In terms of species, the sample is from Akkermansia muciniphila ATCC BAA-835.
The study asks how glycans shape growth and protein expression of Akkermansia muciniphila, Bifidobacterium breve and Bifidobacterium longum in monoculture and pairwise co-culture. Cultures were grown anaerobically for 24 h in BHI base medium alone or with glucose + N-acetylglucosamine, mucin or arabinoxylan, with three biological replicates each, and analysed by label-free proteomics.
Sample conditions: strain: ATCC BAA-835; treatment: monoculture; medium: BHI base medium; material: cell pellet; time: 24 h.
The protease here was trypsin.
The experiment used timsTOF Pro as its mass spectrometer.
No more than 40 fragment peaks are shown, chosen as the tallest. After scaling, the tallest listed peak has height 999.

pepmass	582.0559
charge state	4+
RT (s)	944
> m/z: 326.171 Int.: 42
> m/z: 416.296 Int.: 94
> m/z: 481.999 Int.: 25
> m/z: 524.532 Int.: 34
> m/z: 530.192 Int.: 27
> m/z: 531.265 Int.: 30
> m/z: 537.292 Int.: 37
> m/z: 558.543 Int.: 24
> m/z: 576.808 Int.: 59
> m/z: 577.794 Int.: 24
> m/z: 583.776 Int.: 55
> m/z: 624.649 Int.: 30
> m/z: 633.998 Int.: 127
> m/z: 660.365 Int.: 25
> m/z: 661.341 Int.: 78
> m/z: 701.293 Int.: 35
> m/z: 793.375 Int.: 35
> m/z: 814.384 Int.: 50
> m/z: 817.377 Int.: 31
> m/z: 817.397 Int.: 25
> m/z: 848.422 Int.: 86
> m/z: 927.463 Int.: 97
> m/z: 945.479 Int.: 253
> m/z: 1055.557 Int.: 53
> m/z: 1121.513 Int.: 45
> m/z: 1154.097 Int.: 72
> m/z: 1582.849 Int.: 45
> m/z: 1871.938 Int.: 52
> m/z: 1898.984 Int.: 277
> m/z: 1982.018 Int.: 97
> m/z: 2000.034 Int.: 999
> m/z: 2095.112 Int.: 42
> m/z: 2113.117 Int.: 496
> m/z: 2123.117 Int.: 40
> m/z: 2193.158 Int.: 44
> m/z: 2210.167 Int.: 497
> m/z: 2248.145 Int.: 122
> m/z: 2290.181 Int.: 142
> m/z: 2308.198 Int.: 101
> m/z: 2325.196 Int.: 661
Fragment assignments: 326.171 -> b3, 416.296 -> y3, 530.192 -> int(PGMED), 531.265 -> int(ITC(+57.02)R), 537.292 -> y9++, 577.794 -> precursor-NH3++++, 660.365 -> y5, 848.422 -> y7, 927.463 -> y8-H2O, 945.479 -> y8, 1055.557 -> y9-H2O, 1582.849 -> y14, 1898.984 -> y16, 1982.018 -> y17-H2O, 2000.034 -> y17, 2095.112 -> y18-H2O, 2113.117 -> y18, 2193.158 -> y19-NH3, 2210.167 -> y19, 2325.196 -> precursor
Peptide matches:
#1 DPITC(+57.02)RPADLIKPGMEDLRK 99%
Calculated mass: 2324.1981 Da; Backbone bonds with an ion: 10 of 19; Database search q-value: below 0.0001; Protein's organism: Akkermansia muciniphila; Order not fixed by the main ion series: C5-R6, P7-I11, G14-M15, E16-D17, L18-K20